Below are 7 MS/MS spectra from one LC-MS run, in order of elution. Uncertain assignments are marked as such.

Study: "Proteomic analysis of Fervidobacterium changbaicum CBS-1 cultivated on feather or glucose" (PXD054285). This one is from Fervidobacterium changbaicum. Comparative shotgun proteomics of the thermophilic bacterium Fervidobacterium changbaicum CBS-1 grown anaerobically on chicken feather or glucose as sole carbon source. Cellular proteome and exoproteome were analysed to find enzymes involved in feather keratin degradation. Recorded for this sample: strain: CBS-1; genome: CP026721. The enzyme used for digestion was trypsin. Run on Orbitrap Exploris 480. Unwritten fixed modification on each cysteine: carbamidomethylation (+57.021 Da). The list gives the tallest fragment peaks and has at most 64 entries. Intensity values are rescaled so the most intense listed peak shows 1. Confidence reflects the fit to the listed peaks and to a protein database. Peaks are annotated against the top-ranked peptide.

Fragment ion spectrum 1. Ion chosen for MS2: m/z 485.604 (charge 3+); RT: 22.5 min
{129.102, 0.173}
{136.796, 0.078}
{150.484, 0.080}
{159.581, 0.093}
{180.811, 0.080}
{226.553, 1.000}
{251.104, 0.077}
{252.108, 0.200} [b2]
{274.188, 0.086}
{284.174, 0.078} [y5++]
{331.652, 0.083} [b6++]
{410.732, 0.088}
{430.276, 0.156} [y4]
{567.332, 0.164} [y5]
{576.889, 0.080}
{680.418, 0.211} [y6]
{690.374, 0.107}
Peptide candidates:
- NHTATHLLHAALR: probable

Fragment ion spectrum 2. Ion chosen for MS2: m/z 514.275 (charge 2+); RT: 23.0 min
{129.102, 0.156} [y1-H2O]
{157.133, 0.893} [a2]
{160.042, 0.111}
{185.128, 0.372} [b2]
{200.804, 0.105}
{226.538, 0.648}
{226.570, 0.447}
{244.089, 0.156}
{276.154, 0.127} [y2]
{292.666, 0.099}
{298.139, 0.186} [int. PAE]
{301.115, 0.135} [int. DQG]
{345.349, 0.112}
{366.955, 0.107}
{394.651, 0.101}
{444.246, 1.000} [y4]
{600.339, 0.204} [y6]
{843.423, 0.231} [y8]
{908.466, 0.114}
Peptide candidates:
- ALDQGVPAEK: probable

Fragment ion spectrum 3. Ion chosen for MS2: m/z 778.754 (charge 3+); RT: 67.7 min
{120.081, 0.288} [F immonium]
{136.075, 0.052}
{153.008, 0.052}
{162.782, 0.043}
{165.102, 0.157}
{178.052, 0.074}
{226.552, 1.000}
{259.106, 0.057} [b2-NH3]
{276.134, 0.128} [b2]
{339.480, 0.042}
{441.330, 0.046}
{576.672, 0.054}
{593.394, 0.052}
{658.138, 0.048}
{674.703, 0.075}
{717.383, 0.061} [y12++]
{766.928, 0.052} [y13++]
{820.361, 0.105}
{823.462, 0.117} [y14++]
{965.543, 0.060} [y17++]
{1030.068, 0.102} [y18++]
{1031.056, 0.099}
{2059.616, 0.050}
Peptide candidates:
- FQEGNLIVVSDIRFDKPQTK: probable

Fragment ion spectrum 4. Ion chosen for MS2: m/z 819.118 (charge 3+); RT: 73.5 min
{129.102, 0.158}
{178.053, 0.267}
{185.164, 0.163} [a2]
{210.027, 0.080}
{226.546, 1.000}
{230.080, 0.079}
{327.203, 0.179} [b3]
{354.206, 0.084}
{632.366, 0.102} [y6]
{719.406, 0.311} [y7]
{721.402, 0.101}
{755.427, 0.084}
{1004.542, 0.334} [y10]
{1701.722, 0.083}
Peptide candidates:
- VLNIKPILTTDNEGEVSTLATAR: uncertain

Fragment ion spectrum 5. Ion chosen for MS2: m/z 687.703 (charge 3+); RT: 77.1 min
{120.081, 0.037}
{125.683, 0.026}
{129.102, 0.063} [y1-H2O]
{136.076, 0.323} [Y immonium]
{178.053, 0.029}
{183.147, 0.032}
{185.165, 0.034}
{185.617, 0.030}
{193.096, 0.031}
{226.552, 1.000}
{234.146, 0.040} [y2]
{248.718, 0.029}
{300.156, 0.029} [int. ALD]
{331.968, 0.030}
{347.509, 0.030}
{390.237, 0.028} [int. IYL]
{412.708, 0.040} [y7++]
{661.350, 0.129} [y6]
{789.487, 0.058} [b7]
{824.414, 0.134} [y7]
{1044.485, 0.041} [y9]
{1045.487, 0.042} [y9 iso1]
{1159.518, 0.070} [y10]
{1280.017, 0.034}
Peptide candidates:
- TKIYLVALDGYYGQELSK: probable

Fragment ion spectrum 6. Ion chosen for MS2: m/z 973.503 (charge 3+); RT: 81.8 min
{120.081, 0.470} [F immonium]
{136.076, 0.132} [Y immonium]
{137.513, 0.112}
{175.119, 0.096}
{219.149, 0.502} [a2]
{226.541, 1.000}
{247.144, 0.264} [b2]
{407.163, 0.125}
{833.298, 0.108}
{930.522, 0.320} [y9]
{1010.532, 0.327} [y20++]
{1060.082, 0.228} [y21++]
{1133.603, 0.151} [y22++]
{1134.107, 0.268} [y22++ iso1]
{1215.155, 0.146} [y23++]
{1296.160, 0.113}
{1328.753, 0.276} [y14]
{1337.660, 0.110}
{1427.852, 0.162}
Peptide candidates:
- FVENYFVYSDVQVGGGKVPANLSSTLK: probable

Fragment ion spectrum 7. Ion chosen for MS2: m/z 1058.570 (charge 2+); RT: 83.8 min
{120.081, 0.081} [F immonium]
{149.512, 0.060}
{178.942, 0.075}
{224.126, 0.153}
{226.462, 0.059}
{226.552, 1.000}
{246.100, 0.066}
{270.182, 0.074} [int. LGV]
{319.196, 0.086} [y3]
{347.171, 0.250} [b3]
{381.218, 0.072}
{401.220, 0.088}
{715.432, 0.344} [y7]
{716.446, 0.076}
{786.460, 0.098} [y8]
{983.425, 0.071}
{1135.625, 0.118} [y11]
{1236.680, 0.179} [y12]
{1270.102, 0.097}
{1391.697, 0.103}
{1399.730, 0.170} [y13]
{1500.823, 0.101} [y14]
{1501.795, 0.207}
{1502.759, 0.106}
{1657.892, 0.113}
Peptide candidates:
- FAQLGVTYTTTFAPVTVTAK: probable